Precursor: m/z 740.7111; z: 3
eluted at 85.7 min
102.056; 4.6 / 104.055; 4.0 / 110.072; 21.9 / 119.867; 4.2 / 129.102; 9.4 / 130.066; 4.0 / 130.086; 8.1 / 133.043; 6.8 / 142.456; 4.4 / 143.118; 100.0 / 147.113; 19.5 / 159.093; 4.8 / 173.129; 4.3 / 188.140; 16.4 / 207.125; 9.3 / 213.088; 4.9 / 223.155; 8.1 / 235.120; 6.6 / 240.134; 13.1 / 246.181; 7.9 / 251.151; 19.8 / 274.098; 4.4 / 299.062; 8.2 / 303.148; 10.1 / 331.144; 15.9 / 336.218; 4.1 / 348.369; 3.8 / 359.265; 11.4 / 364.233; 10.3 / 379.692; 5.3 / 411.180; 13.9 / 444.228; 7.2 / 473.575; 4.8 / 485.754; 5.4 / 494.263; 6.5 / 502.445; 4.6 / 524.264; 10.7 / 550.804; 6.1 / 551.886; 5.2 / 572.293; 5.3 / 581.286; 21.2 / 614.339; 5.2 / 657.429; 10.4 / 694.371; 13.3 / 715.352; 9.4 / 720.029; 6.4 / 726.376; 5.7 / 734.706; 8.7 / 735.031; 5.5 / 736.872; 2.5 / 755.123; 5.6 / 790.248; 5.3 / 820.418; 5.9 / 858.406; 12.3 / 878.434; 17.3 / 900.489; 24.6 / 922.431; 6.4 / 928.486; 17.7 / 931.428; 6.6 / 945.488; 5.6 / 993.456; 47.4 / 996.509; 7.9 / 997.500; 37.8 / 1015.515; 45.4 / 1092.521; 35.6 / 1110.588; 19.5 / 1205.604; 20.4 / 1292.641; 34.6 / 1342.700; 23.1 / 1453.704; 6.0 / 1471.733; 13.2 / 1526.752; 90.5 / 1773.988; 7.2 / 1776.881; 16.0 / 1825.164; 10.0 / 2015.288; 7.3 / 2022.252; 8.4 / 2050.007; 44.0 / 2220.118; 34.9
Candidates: {"[Carbamidomethyl]-LC[Carbamidomethyl]IHLPHSLVDEC[Carbamidomethyl]TELVK": 0.90}
Precursor error: +1.6 ppm
Backbone bonds with an ion: 15 of 17
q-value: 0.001
Protein's organism: Apis mellifera
Observed mass: 2219.111 Da
Residues the ladder does not order: C13-E15
Marked peaks: y1 (147.11) | y2 (246.18) | y3 (359.27) | y7 (878.43) | y8 (993.46) | y9 (1092.52) | y10 (1205.60) | y11 (1292.64) | y12++ (715.35) | y13 (1526.75) | y14++ (820.42) | y15 (1776.88) | y16++ (945.49) | y17 (2050.01) | b2 (331.14) | b3 (444.23) | b4 (581.29) | b5 (694.37) | b7 (928.49) | b8 (1015.52) | b10++ (614.34) | b11 (1342.70) | b12 (1471.73) | b15++ (931.43) | y1-H2O (129.10) | y1-NH3 (130.09) | b8-H2O (997.50) | b9-H2O (1110.59) | b15-H2O++ (922.43) | a1 (143.12) | a2 (303.15) | a7 (900.49) | precursor-H2O+++ (734.71) | precursor-NH3+++ (735.03) | precursor (2220.12) | internal PH-CO (207.13) | internal IH-CO (223.16) | internal PH (235.12) | internal IH (251.15) | internal IHL (364.23) | internal C[Carbamidomethyl]IH (411.18) | internal C[Carbamidomethyl]IHL (524.26) | Imm-E (102.06) | Imm-H (110.07) | Imm-C(cam) (133.04)

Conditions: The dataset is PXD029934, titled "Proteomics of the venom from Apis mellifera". Source species: Apis mellifera. The sample: material: crude venom. The proteins were cleaved with trypsin. Acquisition was done on Q Exactive HF-X.